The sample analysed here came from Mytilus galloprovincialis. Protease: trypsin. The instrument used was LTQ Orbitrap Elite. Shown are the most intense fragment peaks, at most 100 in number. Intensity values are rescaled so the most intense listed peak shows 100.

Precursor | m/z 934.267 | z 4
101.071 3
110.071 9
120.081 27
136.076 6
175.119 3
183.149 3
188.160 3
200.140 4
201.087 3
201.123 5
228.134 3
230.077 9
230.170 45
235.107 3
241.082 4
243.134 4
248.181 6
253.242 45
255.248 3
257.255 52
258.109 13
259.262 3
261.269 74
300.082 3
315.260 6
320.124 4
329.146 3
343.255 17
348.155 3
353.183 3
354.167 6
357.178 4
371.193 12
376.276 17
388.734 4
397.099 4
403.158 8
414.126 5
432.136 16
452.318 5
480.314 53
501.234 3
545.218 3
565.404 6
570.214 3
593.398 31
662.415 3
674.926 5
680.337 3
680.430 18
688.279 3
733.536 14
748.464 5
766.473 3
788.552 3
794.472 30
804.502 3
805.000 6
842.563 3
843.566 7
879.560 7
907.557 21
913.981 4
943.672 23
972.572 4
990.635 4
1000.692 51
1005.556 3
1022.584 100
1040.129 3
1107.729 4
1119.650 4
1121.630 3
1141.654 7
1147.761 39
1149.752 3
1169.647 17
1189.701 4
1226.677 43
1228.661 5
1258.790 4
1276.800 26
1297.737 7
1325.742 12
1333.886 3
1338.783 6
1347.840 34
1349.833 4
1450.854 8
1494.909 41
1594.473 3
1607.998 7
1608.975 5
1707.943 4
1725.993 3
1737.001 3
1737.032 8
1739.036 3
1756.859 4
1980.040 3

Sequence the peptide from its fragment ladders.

Since the precursor at m/z 934.267 has charge 4+, its neutral mass is 3733.039 Da.

We read the y series from the C-terminus, starting from water plus a proton (19.018):
y1 376.276: +357.258 = K(+229.16)
y2 733.536: +357.260 = K(+229.16)
y4 943.672: +210.136 = possibly L/I + P
y5 1000.692: +57.020 = G
y6 1147.761: +147.069 = F
y7 1276.800: +129.039 = E
y8 1347.840: +71.040 = A
y9 1494.909: +147.069 = F
y10 1607.998: +113.089 = L/I
y11 1737.032: +129.034 = E
Step from the final y ion to the whole peptide (MH+): 1997.01 = a gap that this step does not resolve

b-ion ladder, read starting at the N-terminus, from a single proton (1.007):
b1 343.255: +342.248 = L/I with the terminal +229.16
b2 480.314: +137.059 = H
b3 593.398: +113.084 = L/I
b4 680.430: +87.032 = S
b5 794.472: +114.042 = N
b6 907.557: +113.085 = L/I
b7 1022.584: +115.027 = D
b8 1169.647: +147.063 = F
b9 1226.677: +57.030 = G
b10 1325.742: +99.065 = V
b? 1756.859: +431.117 = a gap that this step does not resolve

Given the precursor mass, the b ion at 1756.859 and the y ion at 1737.032 break bonds that are 241.16 apart: possibly L/I + Q

What the steps support is (tmt)-LHLSNLDFGV<gap 431.117><gap 241.16>ELFAEFG<gap 210.136>K(tmt)K(tmt); they leave the rest open. L stands for leucine or isoleucine, which have the same mass.

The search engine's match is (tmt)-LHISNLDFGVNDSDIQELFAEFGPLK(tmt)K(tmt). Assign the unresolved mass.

- NDSD: calculated 431.129, observed 431.117
- IQ: calculated 241.143, observed 241.16
- PL: calculated 210.137, observed 210.136
The whole peptide comes to 3733.034 Da, against 3733.039 measured.

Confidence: near certain
Assignments: 101.071 -> imm. Q, 110.071 -> imm. H, 120.081 -> imm. F, 200.140 -> internal-NL-28, 201.087 -> internal-AE, 201.123 -> internal-IS, 228.134 -> internal-NL, 230.077 -> internal-ND, 230.170 -> intact tag, 243.134 -> internal-EL, 258.109 -> internal-QE, 315.260 -> a1, 320.124 -> internal-DFG, 329.146 -> internal-VND, 343.255 -> b1, 348.155 -> internal-FAE, 353.183 -> internal-IQE-18, 357.178 -> internal-DIQ, 371.193 -> internal-IQE, 376.276 -> y1, 388.734 -> b5-18^2+, 432.136 -> internal-NDSD, 452.318 -> a2, 480.314 -> b2, 565.404 -> a3, 593.398 -> b3, 662.415 -> b4-18, 680.430 -> b4, 733.536 -> y2, 766.473 -> a5, 794.472 -> b5, 804.502 -> y10^2+, 879.560 -> a6, 907.557 -> b6, 943.672 -> y4, 1000.692 -> y5, 1005.556 -> b7-17, 1022.584 -> b7, 1141.654 -> a8, 1147.761 -> y6, 1169.647 -> b8, 1226.677 -> b9, 1258.790 -> y7-18, 1276.800 -> y7, 1325.742 -> b10, 1347.840 -> y8, 1494.909 -> y9, 1607.998 -> y10, 1737.032 -> y11, 1756.859 -> b14